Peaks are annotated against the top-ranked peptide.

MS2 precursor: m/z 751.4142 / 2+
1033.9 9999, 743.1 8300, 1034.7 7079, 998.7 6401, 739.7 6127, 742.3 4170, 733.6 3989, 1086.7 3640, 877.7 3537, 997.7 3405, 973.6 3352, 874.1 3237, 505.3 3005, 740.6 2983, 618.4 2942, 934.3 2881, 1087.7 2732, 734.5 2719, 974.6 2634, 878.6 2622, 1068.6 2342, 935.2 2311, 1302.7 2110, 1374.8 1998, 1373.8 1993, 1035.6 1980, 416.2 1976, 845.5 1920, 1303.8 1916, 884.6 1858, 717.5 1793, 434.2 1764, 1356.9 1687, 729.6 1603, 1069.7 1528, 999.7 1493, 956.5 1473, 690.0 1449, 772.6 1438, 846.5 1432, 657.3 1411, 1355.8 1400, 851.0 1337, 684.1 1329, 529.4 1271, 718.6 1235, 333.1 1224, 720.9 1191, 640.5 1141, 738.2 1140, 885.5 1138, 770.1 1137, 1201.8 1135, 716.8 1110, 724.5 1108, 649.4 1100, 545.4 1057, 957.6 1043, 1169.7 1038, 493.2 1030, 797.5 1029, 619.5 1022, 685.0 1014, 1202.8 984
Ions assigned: 333.1 is y3; 416.2 is b4; 434.2 is y4; 505.3 is y5; 529.4 is b5; 618.4 is y6; 619.5 is y6 M+1; 657.3 is b6; 717.5 is y7; 742.3 is precursor-H2O 2+; 845.5 is y8; 884.6 is b8; 885.5 is b8 M+1; 956.5 is y9-NH3; 957.6 is y9-NH3 M+1; 973.6 is y9; 974.6 is y9 M+1; 997.7 is b9; 1068.6 is b10; 1086.7 is y10; 1087.7 is y10 M+1; 1169.7 is b11; 1201.8 is y11; 1202.8 is y11 M+1; 1302.7 is y12; 1303.8 is y12 M+1; 1355.8 is b13; 1373.8 is y13; 1374.8 is y13 M+1
Plausible peptides:
- KATDIQQVLATADK (99%)
Molecular formula: C64H112N18O23
Precursor error: -0.6 ppm
Organism: Chlamydomonas reinhardtii
Neutral mass: 1500.814 Da
Stretches of unproven order: A12-D13

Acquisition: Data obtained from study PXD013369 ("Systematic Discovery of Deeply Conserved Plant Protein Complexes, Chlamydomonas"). Sampled organism(s): Chlamydomonas reinhardtii. enzyme=trypsin. Low-resolution MS/MS; allow 0.5 m/z on fragment masses.